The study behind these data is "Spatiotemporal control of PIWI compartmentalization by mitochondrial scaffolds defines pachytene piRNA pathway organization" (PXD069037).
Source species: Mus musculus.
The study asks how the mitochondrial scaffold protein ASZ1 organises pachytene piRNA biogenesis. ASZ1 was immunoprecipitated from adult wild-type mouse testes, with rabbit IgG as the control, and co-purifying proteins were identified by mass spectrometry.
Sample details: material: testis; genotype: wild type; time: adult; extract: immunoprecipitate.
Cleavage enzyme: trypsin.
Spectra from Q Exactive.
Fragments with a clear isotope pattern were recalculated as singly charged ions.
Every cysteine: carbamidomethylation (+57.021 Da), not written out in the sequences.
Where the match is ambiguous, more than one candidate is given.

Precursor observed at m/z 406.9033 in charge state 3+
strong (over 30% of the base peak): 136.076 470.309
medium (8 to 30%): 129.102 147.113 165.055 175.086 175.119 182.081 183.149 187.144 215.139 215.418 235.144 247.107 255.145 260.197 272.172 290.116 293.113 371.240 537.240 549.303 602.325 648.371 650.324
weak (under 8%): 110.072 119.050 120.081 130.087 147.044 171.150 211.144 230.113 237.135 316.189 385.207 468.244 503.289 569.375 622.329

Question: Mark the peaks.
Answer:
470.309 → y(4)+
272.172 → y(2)+
650.324 → b(6)+
371.240 → y(3)+
175.119 → y(1)+
537.240 → b(5)+
255.145 → y(2)-NH3+
237.135 → b(2)+
110.072 → Imm-H
569.375 → y(5)+
622.329 → a(6)+
385.207 → internal GDLV

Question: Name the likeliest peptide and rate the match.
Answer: VHQGDLVVVPR
How sure: almost certain, 99%

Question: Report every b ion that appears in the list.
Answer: b2, b5 and b6.

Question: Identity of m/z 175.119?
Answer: The identity of the m/z 175.119 peak is y(1)+: the last residue (R), charge 1+.

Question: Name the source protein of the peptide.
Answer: Glycerol-3-phosphate acyltransferase 2, mitochondrial (Gpat2, Q14DK4), residues 527 to 537.

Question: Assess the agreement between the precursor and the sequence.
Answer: Theoretical m/z = 406.9033, thus error = 0.0 ppm.